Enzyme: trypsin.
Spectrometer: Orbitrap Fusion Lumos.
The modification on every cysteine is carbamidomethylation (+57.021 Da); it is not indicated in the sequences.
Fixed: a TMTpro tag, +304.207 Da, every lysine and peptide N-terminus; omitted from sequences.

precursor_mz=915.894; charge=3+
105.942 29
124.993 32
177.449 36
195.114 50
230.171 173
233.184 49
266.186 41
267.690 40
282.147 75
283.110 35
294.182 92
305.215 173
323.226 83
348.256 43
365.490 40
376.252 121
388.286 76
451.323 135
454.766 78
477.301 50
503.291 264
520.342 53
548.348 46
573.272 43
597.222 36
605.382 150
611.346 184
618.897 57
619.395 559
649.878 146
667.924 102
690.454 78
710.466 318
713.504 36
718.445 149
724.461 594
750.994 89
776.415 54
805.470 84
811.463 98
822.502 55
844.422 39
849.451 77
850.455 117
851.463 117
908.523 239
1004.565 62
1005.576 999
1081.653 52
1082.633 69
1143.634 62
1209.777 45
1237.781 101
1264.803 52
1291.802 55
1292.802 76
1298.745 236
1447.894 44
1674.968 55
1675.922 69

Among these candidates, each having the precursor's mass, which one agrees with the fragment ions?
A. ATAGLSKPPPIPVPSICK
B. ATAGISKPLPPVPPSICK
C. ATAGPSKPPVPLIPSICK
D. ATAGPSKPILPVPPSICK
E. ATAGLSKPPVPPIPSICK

B
Matched b and y ions per candidate: 12 for A, 17 for B, 7 for C, 9 for D and 12 for E.

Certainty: 99%
Annotated peaks:
y(6)+	1005.576
b(9)++	724.461
b(7)++	619.395
y(6)++	503.291
y(5)+	908.523
y(9)+	1298.745
y(2)+	611.346
cleaved tag	305.215
b(5)+	718.445
y(9)++	649.878
y(1)+	451.323
b(1)+	376.252
b(8)++	667.924
b(7)+	1237.781
y(4)+	811.463
PPV internal	294.182
b(6)+	805.470
y(5)++	454.766
a(5)+	690.454
PPS internal	282.147
a(3)+	520.342
PP internal	195.114
b(2)+	477.301
a(7)+	1209.777
a(1)+	348.256